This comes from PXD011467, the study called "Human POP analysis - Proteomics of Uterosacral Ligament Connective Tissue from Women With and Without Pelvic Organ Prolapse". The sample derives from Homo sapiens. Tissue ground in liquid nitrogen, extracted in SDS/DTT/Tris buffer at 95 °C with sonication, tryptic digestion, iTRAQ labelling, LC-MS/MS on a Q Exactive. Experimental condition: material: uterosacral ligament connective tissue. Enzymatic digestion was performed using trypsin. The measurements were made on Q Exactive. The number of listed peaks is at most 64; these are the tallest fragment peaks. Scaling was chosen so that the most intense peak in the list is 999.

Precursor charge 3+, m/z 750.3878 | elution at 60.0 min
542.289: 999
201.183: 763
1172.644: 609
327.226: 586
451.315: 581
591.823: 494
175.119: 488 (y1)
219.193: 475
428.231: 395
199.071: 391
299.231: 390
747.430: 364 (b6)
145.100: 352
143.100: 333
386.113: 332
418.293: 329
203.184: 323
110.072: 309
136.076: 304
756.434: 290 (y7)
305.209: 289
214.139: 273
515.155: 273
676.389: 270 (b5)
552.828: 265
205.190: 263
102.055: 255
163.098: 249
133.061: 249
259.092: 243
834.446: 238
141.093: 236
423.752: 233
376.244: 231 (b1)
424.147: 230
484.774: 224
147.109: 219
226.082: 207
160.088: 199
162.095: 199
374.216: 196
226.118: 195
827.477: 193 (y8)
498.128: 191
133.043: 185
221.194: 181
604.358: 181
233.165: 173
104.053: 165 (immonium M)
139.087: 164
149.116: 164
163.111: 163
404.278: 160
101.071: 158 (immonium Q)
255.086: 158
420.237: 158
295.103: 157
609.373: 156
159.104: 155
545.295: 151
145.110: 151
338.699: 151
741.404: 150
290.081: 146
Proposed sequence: [iTRAQ8plex]-AASAAAVDAGMAMAGQSPVLR
Confidence: 80%
Next best: other (20%)